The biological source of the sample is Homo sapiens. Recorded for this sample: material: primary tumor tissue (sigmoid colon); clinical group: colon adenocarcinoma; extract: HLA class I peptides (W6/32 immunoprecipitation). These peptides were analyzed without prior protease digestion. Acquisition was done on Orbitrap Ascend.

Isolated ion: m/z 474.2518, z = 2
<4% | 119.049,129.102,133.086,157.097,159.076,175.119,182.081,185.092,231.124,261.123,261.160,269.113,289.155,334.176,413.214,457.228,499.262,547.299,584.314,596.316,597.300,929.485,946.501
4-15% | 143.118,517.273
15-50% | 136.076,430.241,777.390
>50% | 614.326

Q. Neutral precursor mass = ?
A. Neutral mass: 946.489 Da; formula: (m/z − 1.00728) × 2.

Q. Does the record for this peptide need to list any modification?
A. Nope.

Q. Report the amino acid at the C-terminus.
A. R, that is, arginine.

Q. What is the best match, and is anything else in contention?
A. GLYPSPASR, 0.99

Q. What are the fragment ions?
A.
- imm. Y, 136.076
- a2, 143.118
- int(PS-28), 157.097
- int(AS), 159.076
- y1, 175.119
- int(PS), 185.092
- int(YP), 261.123
- b3, 334.176
- b4-18, 413.214
- y4, 430.241
- y5-18, 499.262
- y5, 517.273
- y6-18, 596.316
- b6-18, 597.300
- y6, 614.326
- y7, 777.390

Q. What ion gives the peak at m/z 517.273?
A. The peak at m/z 517.273 comes from y5, that is, the last 5 residues (SPASR), charge 1+.

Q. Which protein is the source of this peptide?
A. Complement C2 (C2, P06681), residues 54 to 62.

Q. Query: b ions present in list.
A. b3.

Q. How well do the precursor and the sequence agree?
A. m/z calculated: 474.2509. Resulting error: +1.9 ppm.